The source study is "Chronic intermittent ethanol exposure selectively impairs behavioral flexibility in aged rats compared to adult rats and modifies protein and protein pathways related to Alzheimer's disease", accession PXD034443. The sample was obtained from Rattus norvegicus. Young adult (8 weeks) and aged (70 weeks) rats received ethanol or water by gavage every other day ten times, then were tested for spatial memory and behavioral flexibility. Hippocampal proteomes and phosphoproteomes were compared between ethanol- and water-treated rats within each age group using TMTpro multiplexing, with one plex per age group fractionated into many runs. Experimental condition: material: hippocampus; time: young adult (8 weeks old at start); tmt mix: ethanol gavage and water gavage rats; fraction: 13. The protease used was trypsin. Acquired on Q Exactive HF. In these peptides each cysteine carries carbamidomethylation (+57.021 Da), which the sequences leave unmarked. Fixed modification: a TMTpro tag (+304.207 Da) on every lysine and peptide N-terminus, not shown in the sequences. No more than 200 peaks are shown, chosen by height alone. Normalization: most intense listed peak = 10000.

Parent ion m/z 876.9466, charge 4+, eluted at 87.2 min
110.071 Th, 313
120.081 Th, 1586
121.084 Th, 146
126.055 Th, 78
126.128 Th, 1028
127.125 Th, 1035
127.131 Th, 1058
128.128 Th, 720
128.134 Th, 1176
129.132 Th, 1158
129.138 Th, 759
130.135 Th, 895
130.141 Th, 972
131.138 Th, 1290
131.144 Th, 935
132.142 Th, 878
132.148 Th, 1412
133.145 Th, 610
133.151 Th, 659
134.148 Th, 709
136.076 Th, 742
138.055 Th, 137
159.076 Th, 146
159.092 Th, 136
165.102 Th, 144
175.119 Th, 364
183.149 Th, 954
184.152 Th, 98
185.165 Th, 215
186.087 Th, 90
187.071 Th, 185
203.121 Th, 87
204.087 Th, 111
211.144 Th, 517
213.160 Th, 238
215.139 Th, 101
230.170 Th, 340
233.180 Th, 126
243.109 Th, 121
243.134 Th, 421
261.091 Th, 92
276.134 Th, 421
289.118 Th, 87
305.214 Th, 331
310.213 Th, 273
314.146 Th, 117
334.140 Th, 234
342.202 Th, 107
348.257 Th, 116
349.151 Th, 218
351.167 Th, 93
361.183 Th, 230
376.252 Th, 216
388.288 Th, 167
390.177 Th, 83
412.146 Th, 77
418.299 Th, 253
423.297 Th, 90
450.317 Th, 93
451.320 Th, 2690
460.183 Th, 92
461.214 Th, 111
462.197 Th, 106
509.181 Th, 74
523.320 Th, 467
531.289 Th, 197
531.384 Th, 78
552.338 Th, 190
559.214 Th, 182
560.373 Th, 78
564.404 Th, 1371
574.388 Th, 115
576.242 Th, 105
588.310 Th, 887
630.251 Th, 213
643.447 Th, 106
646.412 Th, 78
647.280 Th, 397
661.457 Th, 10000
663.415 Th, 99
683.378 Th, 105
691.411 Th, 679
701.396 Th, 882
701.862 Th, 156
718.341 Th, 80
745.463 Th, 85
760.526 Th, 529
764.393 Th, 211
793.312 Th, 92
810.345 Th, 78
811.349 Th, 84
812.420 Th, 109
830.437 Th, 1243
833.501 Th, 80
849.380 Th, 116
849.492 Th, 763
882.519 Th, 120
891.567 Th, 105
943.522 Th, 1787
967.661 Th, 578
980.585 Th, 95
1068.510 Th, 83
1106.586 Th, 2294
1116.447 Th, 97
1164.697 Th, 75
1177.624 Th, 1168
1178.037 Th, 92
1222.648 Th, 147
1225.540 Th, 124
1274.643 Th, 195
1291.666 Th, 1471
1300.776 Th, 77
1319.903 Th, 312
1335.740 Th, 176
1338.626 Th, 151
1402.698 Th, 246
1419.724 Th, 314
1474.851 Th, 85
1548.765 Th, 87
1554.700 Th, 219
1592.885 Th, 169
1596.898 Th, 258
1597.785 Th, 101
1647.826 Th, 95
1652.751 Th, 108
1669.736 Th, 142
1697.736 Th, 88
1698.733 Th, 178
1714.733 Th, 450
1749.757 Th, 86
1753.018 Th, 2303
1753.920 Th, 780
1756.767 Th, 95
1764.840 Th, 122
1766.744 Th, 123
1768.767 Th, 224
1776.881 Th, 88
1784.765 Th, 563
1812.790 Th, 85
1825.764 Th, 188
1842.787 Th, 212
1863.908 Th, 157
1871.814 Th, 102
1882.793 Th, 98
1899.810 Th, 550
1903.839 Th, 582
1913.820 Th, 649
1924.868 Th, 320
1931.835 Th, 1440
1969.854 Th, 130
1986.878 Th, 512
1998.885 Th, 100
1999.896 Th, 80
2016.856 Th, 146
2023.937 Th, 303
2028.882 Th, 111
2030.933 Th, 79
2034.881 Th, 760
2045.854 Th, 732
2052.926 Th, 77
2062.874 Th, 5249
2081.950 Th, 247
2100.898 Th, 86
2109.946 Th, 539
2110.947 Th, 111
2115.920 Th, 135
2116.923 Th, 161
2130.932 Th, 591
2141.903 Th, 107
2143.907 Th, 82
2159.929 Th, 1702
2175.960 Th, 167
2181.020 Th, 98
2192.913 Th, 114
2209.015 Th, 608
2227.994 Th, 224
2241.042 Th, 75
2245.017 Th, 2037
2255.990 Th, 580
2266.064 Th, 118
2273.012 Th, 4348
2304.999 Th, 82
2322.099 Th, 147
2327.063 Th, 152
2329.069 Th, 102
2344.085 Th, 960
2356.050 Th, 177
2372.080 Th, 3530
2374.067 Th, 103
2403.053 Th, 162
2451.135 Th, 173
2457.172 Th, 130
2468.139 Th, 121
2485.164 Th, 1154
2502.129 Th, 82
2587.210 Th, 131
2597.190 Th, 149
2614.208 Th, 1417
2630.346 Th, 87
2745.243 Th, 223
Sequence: YGQCSEICGSNHSFMPIVLEMVPLK (high)
Mass error: +0.1 ppm
Matched intensity: 65%
Cleavages seen: 13 of 24
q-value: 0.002
From protein: Cytochrome c oxidase subunit 2 (Mt-co2, P00406)
Location: 193-217
Stretches of unproven order: Y1-H12
Fragment matches: {"661.457": "y3+", "2062.874": "b15+", "2273.012": "b17+", "2372.080": "b18+", "451.320": "y1+", "2245.017": "a17+", "2159.929": "b16+", "120.081": "immonium F", "1931.835": "b14+", "2614.208": "b20+", "132.148": "reporter", "564.404": "y2+", "131.138": "reporter", "128.134": "reporter", "129.132": "reporter", "2485.164": "b19+", "127.131": "reporter", "127.125": "reporter", "126.128": "reporter", "130.141": "reporter", "2344.085": "a18+", "183.149": "internal PI-CO", "131.144": "reporter", "130.135": "reporter", "132.142": "reporter", "2034.881": "a15+", "129.138": "reporter", "136.076": "immonium Y", "2045.854": "b15-NH3+", "128.128": "reporter", "134.148": "reporter", "133.151": "reporter", "1913.820": "b14-H2O+", "133.145": "reporter", "1903.839": "a14+", "2255.990": "b17-NH3+", "1784.765": "b13+", "760.526": "y4+", "211.144": "internal PI", "243.134": "internal EI", "305.214": "tag ion", "110.071": "immonium H", "310.213": "internal PIV", "213.160": "internal IV", "2745.243": "b21+", "185.165": "internal IV-CO", "552.338": "internal PIVLE", "1698.733": "b12+ isotope", "2597.190": "b20-NH3+", "121.084": "immonium F isotope", "1669.736": "a12+", "2457.172": "a19+", "1766.744": "b13-H2O+", "2468.139": "b19-NH3+", "342.202": "internal VLE", "2141.903": "b16-H2O+", "643.447": "y3-H2O+", "891.567": "y5+", "683.378": "internal PIVLEM", "215.139": "internal EI-CO", "184.152": "internal PI-CO isotope", "1756.767": "a13+", "261.091": "internal EM", "1178.037": "b18-NH3++", "460.183": "internal EICG", "423.297": "internal PIVL", "186.087": "internal GQ", "1697.736": "b12+"}